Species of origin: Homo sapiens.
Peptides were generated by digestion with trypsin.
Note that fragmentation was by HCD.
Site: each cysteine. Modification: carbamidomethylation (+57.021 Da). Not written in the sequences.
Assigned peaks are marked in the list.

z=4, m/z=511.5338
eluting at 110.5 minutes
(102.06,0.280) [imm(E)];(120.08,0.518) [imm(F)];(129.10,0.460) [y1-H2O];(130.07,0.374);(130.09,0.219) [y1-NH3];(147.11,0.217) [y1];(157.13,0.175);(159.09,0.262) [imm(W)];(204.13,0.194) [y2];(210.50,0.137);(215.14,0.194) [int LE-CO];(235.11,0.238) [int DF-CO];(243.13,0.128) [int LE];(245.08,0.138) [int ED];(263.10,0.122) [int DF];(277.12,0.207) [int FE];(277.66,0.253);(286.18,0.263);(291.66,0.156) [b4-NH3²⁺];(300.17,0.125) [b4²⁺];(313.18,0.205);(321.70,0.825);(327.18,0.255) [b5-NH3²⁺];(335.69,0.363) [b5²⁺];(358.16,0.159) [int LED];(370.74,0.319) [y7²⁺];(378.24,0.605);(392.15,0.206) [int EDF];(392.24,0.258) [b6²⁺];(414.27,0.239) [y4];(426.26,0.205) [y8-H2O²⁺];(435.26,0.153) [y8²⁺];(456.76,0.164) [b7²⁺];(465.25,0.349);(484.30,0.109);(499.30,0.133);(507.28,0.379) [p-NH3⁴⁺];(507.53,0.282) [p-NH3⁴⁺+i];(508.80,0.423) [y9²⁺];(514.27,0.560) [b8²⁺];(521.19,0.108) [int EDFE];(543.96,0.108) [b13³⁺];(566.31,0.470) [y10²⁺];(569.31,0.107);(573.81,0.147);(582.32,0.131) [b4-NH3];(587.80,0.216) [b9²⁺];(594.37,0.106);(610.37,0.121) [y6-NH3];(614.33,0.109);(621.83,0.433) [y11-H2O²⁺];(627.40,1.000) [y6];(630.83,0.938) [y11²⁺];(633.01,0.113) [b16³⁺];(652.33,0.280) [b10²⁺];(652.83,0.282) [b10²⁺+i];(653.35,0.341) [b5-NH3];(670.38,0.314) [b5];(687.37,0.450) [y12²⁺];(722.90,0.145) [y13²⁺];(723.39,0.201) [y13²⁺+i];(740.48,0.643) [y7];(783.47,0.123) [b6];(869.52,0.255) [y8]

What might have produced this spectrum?
KRQWALEDFEIGRPLGK [confident]

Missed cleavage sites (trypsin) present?
The chain stayed uncut after K1 and R2, which makes 2.

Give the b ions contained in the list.
b4, b5, b6, b7, b8, b9, b10, b13 and b16.